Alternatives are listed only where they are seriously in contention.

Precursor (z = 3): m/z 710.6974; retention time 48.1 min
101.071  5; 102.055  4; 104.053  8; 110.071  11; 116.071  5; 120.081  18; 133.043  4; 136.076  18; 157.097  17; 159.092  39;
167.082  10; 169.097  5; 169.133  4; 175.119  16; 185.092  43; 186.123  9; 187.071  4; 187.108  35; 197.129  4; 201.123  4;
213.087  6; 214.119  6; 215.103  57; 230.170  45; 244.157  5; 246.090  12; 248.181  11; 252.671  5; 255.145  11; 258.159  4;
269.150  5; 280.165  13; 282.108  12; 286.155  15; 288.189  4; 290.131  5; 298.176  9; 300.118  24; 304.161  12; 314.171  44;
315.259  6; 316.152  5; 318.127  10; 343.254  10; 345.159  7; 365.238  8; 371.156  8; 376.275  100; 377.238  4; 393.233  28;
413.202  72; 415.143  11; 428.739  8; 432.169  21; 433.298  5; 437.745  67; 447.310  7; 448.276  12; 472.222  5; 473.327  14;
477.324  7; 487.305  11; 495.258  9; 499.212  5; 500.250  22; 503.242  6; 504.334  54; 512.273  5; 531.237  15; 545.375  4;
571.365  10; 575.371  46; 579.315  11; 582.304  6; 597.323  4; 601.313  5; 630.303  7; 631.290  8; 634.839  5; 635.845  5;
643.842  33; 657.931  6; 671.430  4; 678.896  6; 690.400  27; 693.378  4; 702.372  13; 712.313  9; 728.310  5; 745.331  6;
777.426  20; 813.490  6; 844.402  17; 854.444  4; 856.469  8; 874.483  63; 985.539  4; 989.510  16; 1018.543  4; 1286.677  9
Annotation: immonium Q 101.071, immonium M 104.053, PS-CO internal 157.097, immonium W 159.092, PS-H2O internal 167.082, VP-CO internal 169.133, PS internal 185.092, NV-CO internal 186.123, DA internal 187.071, a2 187.108, VP internal 197.129, SI internal 201.123, DP internal 213.087, NV internal 214.119, b2 215.103, tag ion 230.170, y2-NH3^2 244.157, MN internal 246.090, y2^2 252.671, VW-CO internal 258.159, PSI-H2O internal 280.165, DPS-H2O internal 282.108, VW internal 286.155, y3^2 288.189, WM-CO internal 290.131, PSI internal 298.176, DPS internal 300.118, b3 314.171, SID internal 316.152, WM internal 318.127, MNV internal 345.159, PSDA internal 371.156, y1 376.275, PSID internal 413.202, DPSD internal 415.143, y6-H2O^2 428.739, WMN internal 432.169, y6^2 437.745, y2-NH3 487.305, y7^2 495.258, PSDAQ internal 499.212, b4 500.250, y2 504.334, VWMN internal 531.237, y3 575.371, b5 631.290, y10-H2O^2 634.839, y10^2 643.842, y4 690.400, y11^2 693.378, b6-NH3 728.310, b6 745.331, y5 777.426, b7 844.402, y6-H2O 856.469, y6 874.483, y7 989.510, y10 1286.677
Call: DVVWMNVPSIDPSDAQK(+229.16) (prob. 99%)
PTMs: a TMT 6/10/11-plex tag on K17
Elemental formula: C91[13C]4H149N22[15N]O30S
Intensity explained: 77%
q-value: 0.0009
Protein: Glycine betaine/L-proline ABC transporter substrate-binding protein ProX (proX, A0A6P1ZF96)
Species: Oceanidesulfovibrio marinus
Neutral mass: 2129.070 Da
Order not fixed by the main ion series: D1-V2, P8-I10

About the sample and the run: The sample derives from Oceanidesulfovibrio marinus. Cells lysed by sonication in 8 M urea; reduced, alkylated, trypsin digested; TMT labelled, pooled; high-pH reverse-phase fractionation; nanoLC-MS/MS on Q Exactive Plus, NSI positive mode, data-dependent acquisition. Sample conditions: run type: fraction series; strain: CS1; material: cells. Digestion protease: trypsin. Instrument and fragmentation method: Q Exactive Plus, HCD.